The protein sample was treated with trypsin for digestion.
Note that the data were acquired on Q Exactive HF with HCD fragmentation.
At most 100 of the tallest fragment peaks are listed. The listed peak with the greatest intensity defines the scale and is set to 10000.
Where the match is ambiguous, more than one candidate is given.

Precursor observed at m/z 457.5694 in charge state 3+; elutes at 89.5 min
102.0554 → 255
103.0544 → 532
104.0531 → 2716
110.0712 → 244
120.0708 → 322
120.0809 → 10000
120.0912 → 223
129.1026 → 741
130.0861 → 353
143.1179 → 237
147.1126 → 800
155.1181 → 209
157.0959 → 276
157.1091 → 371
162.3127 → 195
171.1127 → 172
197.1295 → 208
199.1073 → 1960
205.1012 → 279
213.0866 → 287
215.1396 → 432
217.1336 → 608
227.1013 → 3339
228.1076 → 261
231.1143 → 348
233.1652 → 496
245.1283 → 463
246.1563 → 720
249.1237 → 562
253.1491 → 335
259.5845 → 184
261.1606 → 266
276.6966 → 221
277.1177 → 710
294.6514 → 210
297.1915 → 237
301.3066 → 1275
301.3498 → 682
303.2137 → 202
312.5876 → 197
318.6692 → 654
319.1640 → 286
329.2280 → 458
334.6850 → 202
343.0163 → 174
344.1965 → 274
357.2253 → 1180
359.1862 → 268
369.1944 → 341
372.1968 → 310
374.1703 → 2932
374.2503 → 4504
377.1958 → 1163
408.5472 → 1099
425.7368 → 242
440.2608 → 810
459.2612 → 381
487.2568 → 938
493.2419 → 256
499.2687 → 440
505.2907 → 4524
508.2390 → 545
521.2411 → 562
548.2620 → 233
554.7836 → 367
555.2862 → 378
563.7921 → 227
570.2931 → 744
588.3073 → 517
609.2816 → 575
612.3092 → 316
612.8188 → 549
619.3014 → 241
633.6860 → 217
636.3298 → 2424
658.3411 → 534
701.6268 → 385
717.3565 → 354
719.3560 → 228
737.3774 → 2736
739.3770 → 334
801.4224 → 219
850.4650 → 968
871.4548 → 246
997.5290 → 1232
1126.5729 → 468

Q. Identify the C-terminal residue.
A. Lysine [K].

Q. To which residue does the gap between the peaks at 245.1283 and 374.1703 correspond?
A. Observed 129.0420, residue mass 129.0426, matched to glutamate (E).

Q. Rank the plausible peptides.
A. FPEFLTMMARK
Confidence: 0.99

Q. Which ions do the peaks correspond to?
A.
102.0554  E immonium
104.0531  M immonium
120.0809  F immonium
129.1026  y1-H2O
130.0861  y1-NH3
147.1126  y1
197.1295  internal LT-H2O
199.1073  internal PE-CO
215.1396  internal LT
217.1336  a2
227.1013  internal PE
233.1652  internal FL-CO
245.1283  b2
249.1237  internal EF-CO
253.1491  y4++
261.1606  internal FL
277.1177  internal EF
303.2137  y2
318.6692  y5++
357.2253  y3-NH3
359.1862  internal MAR
369.1944  y6++
374.1703  b3
374.2503  y3
408.5472  y10+++
425.7368  y7++
487.2568  internal PEFL
493.2419  a4
499.2687  y8++
505.2907  y4
521.2411  b4
554.7836  y9-H2O++
555.2862  y9-H2O++ isotope
563.7921  y9++
619.3014  y5-NH3
636.3298  y5
717.3565  b6-H2O
737.3774  y6
850.4650  y7
997.5290  y8
1126.5729  y9